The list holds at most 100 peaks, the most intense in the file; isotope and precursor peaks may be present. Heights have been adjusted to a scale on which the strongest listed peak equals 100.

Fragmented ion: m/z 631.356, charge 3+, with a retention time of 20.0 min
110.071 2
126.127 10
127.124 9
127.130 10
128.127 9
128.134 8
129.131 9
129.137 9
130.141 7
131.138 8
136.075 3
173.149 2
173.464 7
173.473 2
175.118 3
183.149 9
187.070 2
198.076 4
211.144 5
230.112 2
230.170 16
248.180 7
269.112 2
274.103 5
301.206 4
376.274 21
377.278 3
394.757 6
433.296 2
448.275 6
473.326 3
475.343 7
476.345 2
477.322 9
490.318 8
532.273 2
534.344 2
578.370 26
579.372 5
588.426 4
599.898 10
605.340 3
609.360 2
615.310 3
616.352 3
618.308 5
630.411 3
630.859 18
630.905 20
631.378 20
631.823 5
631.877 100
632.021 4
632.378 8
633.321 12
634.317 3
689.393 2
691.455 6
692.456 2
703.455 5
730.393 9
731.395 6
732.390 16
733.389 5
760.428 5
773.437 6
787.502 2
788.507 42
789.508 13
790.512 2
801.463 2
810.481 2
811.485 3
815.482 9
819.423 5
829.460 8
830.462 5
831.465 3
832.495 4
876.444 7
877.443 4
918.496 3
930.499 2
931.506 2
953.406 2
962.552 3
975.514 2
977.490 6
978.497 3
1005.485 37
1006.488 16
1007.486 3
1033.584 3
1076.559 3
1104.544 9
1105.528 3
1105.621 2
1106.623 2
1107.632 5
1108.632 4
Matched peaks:
376.274 → y1
477.322 → y2
578.370 → y3
691.455 → y4
788.507 → y5
394.757 → y5^2
532.273 → b3
633.321 → b4
732.390 → b5
819.423 → b6
876.444 → b7
1005.485 → b8
1104.544 → b9
615.310 → b4-18
977.490 → a8
1076.559 → a9
183.149 → int(PI-28)
187.070 → int(GE)
211.144 → int(PI)
274.103 → int(SGE)
230.170 → cleaved tag
126.127 → tag reporter
127.124 → tag reporter
127.130 → tag reporter
128.127 → tag reporter
128.134 → tag reporter
129.131 → tag reporter
129.137 → tag reporter
130.141 → tag reporter
131.138 → tag reporter
377.278 → y1 13C
579.372 → y3 13C
692.456 → y4 13C
733.389 → b5 13C
789.508 → y5 13C
790.512 → y5 13C2
877.443 → b7 13C
978.497 → a8 13C
1006.488 → b8 13C
1007.486 → b8 13C2
Proposed sequence: (+229.16)-GMNTVSGEVPITTK(+229.16)
Confidence in the match: 0.99
Modified residues: a TMT 6/10/11-plex tag on the N-terminus and a TMT 6/10/11-plex tag on K14 | Formula: C76[13C]8H144N18[15N]2O26S | Calculated monoisotopic mass: 1891.0490 Da | Share of listed intensity explained: 50% | Backbone bonds with an ion: 11 of 13 | Source protein: tRNA-dihydrouridine(47) synthase [NAD(P)(+)] (CTHT_0058200, G0SCR9) | Protein positions: 445-458 | Organism: Chaetomium thermophilum | Observed mass: 1891.046 Da

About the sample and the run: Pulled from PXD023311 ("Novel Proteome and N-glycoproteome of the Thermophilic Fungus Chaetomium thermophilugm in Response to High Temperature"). Sample source (organism): Thermochaetoides thermophila. Conditions of this sample: strain: CGMCC 3.17990; material: mycelium; medium: CCM medium; time: 3 days growth; temperature: 30, 50 and 55 °C mixed in one TMT set; fraction: 7. Enzyme used for proteolysis: trypsin. MS instrument: Q Exactive Plus | fragmentation: HCD.